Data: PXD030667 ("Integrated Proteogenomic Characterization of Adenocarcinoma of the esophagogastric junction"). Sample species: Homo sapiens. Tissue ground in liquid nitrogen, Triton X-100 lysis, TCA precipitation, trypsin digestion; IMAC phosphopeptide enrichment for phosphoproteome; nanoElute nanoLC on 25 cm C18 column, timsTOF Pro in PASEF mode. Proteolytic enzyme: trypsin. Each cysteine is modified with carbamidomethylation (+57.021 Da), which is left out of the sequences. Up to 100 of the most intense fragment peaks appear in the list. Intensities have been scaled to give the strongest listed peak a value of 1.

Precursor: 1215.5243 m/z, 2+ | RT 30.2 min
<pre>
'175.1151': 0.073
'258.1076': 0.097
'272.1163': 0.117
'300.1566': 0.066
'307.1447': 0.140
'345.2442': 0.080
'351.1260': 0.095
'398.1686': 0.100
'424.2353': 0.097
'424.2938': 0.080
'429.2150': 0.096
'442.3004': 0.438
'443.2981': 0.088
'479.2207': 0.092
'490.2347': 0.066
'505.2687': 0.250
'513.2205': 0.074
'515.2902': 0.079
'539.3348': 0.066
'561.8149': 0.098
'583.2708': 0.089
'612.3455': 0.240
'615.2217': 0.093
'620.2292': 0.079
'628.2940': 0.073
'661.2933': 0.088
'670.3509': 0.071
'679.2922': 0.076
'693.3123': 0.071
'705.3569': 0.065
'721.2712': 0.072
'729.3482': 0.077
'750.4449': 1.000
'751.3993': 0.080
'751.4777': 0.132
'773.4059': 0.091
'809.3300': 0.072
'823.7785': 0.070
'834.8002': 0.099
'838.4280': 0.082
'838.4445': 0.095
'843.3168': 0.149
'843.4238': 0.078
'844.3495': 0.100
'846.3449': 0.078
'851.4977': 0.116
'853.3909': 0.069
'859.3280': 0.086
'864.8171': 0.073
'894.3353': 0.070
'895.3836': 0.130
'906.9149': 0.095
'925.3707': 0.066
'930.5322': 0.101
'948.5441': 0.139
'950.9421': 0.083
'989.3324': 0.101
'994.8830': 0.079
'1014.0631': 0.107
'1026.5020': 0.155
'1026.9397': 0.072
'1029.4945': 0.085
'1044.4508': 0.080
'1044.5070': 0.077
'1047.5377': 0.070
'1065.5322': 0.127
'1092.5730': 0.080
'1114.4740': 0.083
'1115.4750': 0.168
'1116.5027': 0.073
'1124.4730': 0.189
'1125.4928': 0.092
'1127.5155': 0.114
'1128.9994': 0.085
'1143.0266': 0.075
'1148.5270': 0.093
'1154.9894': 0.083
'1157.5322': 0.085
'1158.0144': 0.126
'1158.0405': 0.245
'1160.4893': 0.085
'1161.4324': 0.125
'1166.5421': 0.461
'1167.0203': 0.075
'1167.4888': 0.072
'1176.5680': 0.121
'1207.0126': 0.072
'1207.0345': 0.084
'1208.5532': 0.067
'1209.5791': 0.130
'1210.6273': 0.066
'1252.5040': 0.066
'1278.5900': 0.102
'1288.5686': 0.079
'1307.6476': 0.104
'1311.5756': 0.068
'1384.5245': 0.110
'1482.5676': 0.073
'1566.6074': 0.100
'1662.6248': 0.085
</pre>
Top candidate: SNSQSDSHDEEVS(+79.97)PTPPNPVVK
Estimated probability: 70%
Could also be: S(+79.97)NSQSDSHDEEVSPTPPNPVVK (confidence 20%)
Localization is not certain.
Protein: cAMP-dependent protein kinase type I-beta regulatory subunit (PRKAR1B, P31321)
Position in protein: 71-92
Taxon: Homo sapiens
Measured neutral mass: 2429.034 Da
Assignments for the first candidate: {"345.2442": "y3 +VVK", "442.3004": "y4 +P", "750.4449": "y7 +PPN", "851.4977": "y8 +T", "948.5441": "y9 +P", "843.3168": "b8", "994.8830": "b18^2", "930.5322": "y9-H2O", "1384.5245": "b13-H3PO4", "1166.5421": "p-H3PO4^2", "1207.0126": "p-NH3^2"}